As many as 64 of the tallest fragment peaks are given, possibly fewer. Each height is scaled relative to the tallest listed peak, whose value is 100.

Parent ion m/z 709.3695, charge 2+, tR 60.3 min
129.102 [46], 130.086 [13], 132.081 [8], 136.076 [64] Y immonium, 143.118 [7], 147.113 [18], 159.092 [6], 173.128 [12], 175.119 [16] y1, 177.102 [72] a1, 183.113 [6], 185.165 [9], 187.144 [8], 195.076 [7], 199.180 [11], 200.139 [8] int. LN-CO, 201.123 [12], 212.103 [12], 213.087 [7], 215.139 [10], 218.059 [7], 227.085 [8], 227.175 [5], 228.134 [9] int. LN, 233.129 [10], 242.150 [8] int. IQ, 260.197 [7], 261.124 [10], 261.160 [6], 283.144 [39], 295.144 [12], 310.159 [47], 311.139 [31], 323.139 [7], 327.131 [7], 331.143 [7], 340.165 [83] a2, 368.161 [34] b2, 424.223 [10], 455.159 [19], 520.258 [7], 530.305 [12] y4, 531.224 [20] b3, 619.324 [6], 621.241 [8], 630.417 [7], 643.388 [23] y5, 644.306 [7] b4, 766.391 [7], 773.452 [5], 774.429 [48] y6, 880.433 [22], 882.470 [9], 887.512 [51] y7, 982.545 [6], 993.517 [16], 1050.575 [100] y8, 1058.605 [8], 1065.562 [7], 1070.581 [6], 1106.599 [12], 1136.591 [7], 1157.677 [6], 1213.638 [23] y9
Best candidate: (+57.02)-FYYLMIQLNR 0.85
Modified residues: carbamidomethylation on the N-terminus
Share of listed intensity explained: 51%
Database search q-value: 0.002

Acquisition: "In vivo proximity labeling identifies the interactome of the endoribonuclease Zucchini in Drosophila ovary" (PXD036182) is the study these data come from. The analysed material came from Drosophila melanogaster. Sample conditions: material: ovary; genotype: transgenic Zucchini-TurboID; treatment: bait: Zucchini-TurboID; extract: streptavidin-enriched biotinylated peptides. Proteolysis was carried out with trypsin. The measurements used Orbitrap Eclipse as the mass spectrometer and HCD for fragmentation.